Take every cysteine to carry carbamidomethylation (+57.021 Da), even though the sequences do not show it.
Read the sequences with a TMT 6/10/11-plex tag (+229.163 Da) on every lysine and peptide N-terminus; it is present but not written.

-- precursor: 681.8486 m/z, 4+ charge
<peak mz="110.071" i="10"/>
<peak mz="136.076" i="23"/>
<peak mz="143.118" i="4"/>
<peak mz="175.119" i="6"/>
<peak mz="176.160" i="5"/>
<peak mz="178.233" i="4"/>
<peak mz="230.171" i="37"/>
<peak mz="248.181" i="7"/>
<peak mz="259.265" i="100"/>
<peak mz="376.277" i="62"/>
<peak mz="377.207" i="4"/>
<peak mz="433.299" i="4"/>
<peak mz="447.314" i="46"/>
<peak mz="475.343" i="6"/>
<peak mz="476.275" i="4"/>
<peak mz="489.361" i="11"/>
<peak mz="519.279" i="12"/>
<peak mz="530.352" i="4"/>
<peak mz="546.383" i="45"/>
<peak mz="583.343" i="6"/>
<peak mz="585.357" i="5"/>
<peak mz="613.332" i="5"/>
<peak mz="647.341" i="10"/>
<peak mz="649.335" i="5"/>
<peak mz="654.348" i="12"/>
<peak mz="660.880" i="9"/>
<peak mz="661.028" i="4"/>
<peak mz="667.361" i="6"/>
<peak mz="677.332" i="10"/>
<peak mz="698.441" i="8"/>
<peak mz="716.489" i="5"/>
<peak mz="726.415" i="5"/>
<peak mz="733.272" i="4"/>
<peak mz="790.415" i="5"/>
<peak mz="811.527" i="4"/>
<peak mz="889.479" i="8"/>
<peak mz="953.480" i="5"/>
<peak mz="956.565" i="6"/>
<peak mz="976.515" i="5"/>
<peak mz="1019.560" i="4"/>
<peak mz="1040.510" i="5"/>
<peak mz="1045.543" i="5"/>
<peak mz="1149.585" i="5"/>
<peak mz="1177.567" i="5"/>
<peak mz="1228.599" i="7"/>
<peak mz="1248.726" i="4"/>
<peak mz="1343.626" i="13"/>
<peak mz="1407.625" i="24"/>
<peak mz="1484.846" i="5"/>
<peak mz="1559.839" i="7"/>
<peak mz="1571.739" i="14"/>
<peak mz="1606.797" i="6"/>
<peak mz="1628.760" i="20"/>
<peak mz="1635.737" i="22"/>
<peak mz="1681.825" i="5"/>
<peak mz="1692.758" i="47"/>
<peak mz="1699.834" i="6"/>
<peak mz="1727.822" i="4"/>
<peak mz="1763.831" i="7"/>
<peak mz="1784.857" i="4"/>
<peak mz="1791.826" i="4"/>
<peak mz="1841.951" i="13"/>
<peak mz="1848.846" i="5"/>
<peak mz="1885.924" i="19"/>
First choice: M[Oxidation]YHLYSHN[Deamidated]DLDGVGCGIVAK
ID confidence: 75%
Next best: M[Oxidation]YHLYSHNDLDGVGCGIVAK with an M+1 precursor - 15%
Either deamidation, or the instrument picked a heavier isotope.
Protein's organism: Bacillus subtilis; Observed mass: 2723.365 Da
Peak identities, assuming the first: y1 (376.277), y2 (447.314), y3 (546.383), y5 (716.489), b1 (377.207), b3 (677.332), b4 (790.415), b5 (953.480), b6 (1040.510), b7 (1177.567), b9 (1407.625), b11 (1635.737), b12 (1692.758), b13 (1791.826), b14 (1848.846), b2-CH4SO (476.275), b3-CH4SO (613.332), b4-CH4SO (726.415), b5-CH4SO (889.479), b6-CH4SO (976.515), b8-CH4SO (1228.599), b9-CH4SO (1343.626), b11-CH4SO (1571.739), b12-CH4SO (1628.760), b13-CH4SO (1727.822), b14-CH4SO (1784.857), a3 (649.335), a13 (1763.831), Imm-H (110.071), Imm-Y (136.076), intact tag (230.171)

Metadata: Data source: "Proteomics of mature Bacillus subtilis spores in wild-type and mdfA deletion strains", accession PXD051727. Taxon: Bacillus subtilis PY79. Conditions of this sample: strain: PY79; material: mature spores; extract: high pH reversed-phase peptide fraction; fraction: 3. The peptides result from digestion with trypsin. For these measurements the instrument was Orbitrap Fusion.